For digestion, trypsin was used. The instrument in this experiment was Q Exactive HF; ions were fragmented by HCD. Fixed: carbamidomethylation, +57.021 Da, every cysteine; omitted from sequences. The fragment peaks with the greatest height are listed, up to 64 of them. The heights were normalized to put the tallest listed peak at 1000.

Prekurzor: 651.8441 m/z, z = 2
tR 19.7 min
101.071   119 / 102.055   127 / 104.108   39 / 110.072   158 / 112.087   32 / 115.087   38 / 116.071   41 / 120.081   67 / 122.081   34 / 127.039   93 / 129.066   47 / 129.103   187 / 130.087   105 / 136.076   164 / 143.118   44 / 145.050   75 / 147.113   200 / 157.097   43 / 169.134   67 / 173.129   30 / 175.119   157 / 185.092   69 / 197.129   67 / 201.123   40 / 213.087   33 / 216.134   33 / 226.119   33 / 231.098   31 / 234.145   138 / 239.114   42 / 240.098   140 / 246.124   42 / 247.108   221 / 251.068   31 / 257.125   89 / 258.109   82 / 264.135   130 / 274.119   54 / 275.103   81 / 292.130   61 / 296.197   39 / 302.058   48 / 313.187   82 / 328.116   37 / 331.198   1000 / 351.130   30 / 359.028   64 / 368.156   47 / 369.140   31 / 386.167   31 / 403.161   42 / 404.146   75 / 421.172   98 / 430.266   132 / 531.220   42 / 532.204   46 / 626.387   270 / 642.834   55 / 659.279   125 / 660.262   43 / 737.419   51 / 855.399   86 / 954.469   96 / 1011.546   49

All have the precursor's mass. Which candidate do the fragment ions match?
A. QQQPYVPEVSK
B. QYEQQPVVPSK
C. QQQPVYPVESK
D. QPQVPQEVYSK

B, namely QYEQQPVVPSK. The number of matched b and y ions is 3 for A, 8 for B, 3 for C and 3 for D.

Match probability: 0.99
Fragment matches: 101.071 (a1), 102.055 (imm(E)), 129.103 (y1-H2O), 130.087 (y1-NH3), 136.076 (imm(Y)), 147.113 (y1), 157.097 (internal PS-CO), 169.134 (internal PV-CO), 185.092 (internal PS), 197.129 (internal PV), 216.134 (y2-H2O), 226.119 (internal QP), 234.145 (y2), 240.098 (internal EQ-H2O), 257.125 (internal QQ), 258.109 (internal EQ), 264.135 (a2), 274.119 (b2-H2O), 275.103 (b2-NH3), 292.130 (b2), 296.197 (internal PVV), 313.187 (y3-H2O), 331.198 (y3), 368.156 (internal EQQ-H2O), 386.167 (internal EQQ), 403.161 (b3-H2O), 404.146 (b3-NH3), 421.172 (b3), 430.266 (y4), 531.220 (b4-H2O), 532.204 (b4-NH3), 626.387 (y6), 642.834 (precursor-H2O^2), 659.279 (b5-H2O), 660.262 (b5-NH3), 737.419 (y7-NH3), 855.399 (b7-H2O), 954.469 (b8-H2O), 1011.546 (y9)